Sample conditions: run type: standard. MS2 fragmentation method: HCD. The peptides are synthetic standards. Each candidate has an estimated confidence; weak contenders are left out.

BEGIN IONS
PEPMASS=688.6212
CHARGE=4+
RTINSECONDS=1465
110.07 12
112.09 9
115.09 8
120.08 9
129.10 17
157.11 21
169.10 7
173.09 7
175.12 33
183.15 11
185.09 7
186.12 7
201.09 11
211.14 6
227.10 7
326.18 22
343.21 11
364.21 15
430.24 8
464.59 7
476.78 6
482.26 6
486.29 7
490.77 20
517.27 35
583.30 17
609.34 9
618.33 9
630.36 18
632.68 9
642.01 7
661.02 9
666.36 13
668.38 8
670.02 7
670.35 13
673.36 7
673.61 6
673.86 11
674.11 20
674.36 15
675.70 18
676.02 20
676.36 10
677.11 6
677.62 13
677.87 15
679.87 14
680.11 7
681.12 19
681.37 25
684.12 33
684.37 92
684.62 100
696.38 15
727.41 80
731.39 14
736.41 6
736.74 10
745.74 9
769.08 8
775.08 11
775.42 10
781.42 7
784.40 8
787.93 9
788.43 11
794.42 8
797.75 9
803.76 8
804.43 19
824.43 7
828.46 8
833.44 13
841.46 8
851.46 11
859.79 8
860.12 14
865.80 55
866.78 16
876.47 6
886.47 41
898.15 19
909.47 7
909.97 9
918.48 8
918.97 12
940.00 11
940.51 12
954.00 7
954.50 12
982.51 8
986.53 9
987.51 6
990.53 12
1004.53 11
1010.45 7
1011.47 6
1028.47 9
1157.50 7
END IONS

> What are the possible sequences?
RPSAGGGLQRPASRSLSSSATPLSSPAR
Posterior probability: 99%

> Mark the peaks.
175.12 y1 | 343.21 y3 | 430.24 y4 | 517.27 y5 | 630.36 y6 | 727.41 y7 | 364.21 y7^2 | 828.46 y8 | 986.53 y10 | 886.47 y18^2 | 804.43 y25^3 | 833.44 y26^3 | 865.80 y27^3 | 583.30 b7 | 696.38 b8 | 824.43 b9 | 490.77 b10^2 | 618.33 b13^2 | 464.59 b14^3 | 642.01 b20^3 | 675.70 b21^3 | 745.74 b23^3 | 803.76 b25^3 | 859.79 b27^3 | 157.11 y1-H2O | 326.18 y3-NH3 | 482.26 b10-NH3^2 | 731.39 b15-NH3^2 | 787.93 b16-NH3^2 | 918.48 b19-NH3^2 | 954.00 b20-NH3^2 | 1004.53 b21-NH3^2 | 668.38 a8 | 684.12 p-H2O^4 | 684.37 p-NH3^4 | 169.10 PA internal | 173.09 AT internal | 183.15 PL-CO internal | 185.09 PS internal | 211.14 PL internal | 112.09 imm R-NH3 | 684.62 p-NH3^4+i | 788.43 b16-NH3^2+i | 860.12 b27^3+i | 954.50 b20-NH3^2+i

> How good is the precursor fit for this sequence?
The mass error is +0.8 ppm, as the calculated m/z is 688.6207.

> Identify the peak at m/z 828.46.
It is y8 at m/z 828.46: the last 8 residues (TPLSSPAR), charge 1+.